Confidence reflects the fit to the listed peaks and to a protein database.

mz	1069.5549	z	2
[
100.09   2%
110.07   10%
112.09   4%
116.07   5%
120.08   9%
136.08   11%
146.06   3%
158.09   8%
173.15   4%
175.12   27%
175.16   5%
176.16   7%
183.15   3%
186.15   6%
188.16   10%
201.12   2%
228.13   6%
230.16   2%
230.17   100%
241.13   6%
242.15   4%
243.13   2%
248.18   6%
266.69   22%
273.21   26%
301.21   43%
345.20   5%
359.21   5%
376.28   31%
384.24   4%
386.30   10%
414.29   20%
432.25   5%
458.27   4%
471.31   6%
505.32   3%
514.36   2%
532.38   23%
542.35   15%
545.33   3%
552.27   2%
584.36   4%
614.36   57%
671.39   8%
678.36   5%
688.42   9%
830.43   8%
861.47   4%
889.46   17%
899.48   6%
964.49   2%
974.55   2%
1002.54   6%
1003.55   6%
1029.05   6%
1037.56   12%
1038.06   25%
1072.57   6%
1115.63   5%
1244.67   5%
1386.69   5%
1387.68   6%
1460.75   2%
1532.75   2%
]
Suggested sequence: [+229.1629]-ALQEW[+31.9898]ILETDGVSLM[+15.9949]R
P(correct): 90%
PTMs: a TMT 6/10/11-plex tag on the N-terminus, dioxidation on W5 and oxidation on M15
Molecular formula: C90[13C]4H153N22[15N]O31S
Share of listed intensity explained: 63%
Bond coverage: 10 of 15
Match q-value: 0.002
Protein: DNA-directed RNA polymerase II subunit RPB1 (Polr2a, P08775)
Position in protein: 1330-1345
Organism: Mus musculus
Precursor neutral mass: 2137.095 Da
Matched peaks: 112.09 Imm-R-NH3 | 158.09 y1-NH3 | 175.12 y1 | 230.17 cleaved tag | 273.21 a1 | 301.21 b1 | 386.30 a2 | 414.29 b2 | 458.27 y4-CH4SO | 514.36 a3 | 542.35 b3 | 614.36 y6-CH4SO | 671.39 b4 | 678.36 y6 | 830.43 y8-CH4SO | 861.47 a5 | 889.46 b5 | 974.55 a6 | 1002.54 b6 | 1003.55 b6 13C | 1037.56 prec-CH4SO^2+ | 1038.06 prec-CH4SO^2+ 13C | 1072.57 y10-CH4SO | 1115.63 b7 | 1244.67 b8 | 1460.75 b10 | 1532.75 y13-CH4SO

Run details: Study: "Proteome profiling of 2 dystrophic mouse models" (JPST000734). The sample was prepared from Mus musculus. Protease for the digest: trypsin. The mass spectrometer used was Q Exactive, with HCD as the fragmentation method.